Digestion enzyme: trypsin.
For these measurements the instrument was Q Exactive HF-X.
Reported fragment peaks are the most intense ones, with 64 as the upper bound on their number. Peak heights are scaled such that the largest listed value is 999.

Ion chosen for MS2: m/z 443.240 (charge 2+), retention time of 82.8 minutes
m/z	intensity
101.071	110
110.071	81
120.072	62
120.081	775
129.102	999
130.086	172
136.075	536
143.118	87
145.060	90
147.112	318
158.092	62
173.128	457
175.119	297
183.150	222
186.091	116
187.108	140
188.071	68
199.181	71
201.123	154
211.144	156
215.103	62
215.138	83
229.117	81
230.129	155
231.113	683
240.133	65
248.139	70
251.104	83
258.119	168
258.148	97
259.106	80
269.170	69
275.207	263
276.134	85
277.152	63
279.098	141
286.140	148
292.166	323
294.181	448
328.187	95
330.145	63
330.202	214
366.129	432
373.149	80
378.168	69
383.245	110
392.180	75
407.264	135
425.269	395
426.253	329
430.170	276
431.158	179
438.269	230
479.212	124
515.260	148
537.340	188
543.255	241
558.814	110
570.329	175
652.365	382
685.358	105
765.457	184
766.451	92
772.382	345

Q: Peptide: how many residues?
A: The peptide has 7 residues.

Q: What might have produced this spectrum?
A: LSDYLFK
Estimated confidence: high

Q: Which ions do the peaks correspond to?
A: y1+ +K at 147.112, y2+ +F at 294.181, y3+ +L at 407.264, y4+ +Y at 570.329, y5+ +D at 685.358, y6+ +S at 772.382, b2+ +LS at 201.123, b4+ +DY at 479.212, y1-H2O+ at 129.102, y1-NH3+ at 130.086, y2-NH3+ at 277.152, a2+ at 173.128, int SDY at 366.129, int DYL at 392.180, Imm-F at 120.081, Imm-Y at 136.075

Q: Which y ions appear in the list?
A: y1, y2, y3, y4, y5 and y6.